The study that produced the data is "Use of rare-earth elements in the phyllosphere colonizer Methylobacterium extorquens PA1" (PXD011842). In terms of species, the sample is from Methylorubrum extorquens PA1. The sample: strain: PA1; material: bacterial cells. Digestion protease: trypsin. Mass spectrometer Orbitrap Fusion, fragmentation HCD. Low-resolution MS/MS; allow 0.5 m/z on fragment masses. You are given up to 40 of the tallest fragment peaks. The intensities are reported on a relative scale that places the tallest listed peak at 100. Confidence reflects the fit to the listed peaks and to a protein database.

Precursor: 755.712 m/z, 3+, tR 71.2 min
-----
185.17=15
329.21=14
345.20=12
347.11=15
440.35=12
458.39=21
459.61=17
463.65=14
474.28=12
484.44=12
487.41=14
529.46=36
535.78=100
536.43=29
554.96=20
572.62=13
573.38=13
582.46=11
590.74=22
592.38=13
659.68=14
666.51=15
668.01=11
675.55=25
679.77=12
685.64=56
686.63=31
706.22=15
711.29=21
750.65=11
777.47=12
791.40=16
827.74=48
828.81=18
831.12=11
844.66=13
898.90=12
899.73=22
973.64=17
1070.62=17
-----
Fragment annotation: {"b3-H2O": 329.21, "y3": 345.20, "b3": 347.11, "y4-H2O": 440.35, "y4": 458.39, "y5": 529.46, "b5-H2O": 573.38, "b13-H2O(2+)": 675.55, "y15(2+)": 679.77, "y7": 685.64, "y7 13C": 686.63, "b6": 706.22, "y9": 827.74, "y9 13C": 828.81}
Peptide candidates:
1. VSC(cam)MLDSNGSNTTAAAGVALVVK: 0.90
Molecular formula: C93H161N27O34S2
Intensity explained: 40%
Cleavages seen: 8 of 22
Measured neutral mass: 2264.114 Da
Residues the ladder does not order: V1-C3, M4-D6, S7-N8, G9-A14, G17-V18, V21-K23